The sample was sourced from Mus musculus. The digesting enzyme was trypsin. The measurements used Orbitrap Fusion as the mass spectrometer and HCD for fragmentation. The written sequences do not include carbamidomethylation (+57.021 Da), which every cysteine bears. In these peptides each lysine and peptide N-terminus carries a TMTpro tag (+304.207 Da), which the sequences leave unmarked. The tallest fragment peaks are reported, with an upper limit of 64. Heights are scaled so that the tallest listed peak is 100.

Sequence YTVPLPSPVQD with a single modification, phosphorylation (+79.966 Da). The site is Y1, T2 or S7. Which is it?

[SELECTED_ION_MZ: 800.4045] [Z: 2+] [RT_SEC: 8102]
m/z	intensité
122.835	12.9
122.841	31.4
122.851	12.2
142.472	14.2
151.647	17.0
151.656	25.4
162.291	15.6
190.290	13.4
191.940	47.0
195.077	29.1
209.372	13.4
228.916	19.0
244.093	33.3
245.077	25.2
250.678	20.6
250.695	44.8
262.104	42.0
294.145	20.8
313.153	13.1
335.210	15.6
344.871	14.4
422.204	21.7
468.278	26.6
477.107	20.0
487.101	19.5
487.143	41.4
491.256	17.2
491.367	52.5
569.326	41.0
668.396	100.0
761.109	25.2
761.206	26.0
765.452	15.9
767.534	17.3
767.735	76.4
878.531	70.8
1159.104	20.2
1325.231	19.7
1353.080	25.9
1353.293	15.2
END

It sits on S7: YTVPLPS[Phospho]PVQD. S7 accounts for b2 at 569.326, b3 at 668.396 and b5 at 878.531, which T2 cannot do. A modification at S7 accounts for b2 at 569.326, b3 at 668.396 and b5 at 878.531, whereas one at Y1 does not.

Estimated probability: 0.99
Peak annotations: 244.093 y2-H2O | 245.077 y2-NH3 | 262.104 y2 | 468.278 b1 | 569.326 b2 | 668.396 b3 | 765.452 b4 | 878.531 b5